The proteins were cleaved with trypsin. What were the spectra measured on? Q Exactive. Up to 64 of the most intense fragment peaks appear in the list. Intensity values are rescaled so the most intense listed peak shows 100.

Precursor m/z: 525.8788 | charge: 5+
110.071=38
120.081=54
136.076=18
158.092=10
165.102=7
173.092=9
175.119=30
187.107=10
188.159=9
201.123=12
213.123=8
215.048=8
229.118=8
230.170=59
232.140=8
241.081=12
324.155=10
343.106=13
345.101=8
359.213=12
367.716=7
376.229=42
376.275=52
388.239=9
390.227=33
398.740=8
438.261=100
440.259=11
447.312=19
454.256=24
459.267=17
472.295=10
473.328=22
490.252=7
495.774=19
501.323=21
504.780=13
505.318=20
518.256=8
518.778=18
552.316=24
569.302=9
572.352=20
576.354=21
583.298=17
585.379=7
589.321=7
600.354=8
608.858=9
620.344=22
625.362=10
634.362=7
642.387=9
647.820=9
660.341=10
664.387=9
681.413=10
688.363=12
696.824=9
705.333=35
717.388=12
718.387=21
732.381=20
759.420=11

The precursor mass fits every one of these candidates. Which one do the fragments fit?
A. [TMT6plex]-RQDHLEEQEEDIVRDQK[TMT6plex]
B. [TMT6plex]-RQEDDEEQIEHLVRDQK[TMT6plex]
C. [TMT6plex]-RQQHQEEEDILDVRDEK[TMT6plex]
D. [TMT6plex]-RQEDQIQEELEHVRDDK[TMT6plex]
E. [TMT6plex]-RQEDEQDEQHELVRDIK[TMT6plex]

C.

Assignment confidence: 0.99
Peak assignments: 110.071 is imm H, 201.123 is DI-CO internal, 229.118 is DI internal, 230.170 is whole tag, 376.275 is y(1), 390.227 is b(4)(2+), 438.261 is y(5)(2+), 454.256 is b(5)(2+), 495.774 is y(6)(2+), 505.318 is y(2), 518.778 is b(6)(2+), 552.316 is y(7)(2+), 583.298 is b(7)(2+), 608.858 is y(8)(2+), 620.344 is y(3), 625.362 is b(3)-NH3, 642.387 is b(3), 647.820 is b(8)(2+), 696.824 is b(9)-NH3(2+), 705.333 is b(9)(2+), 759.420 is y(4)-NH3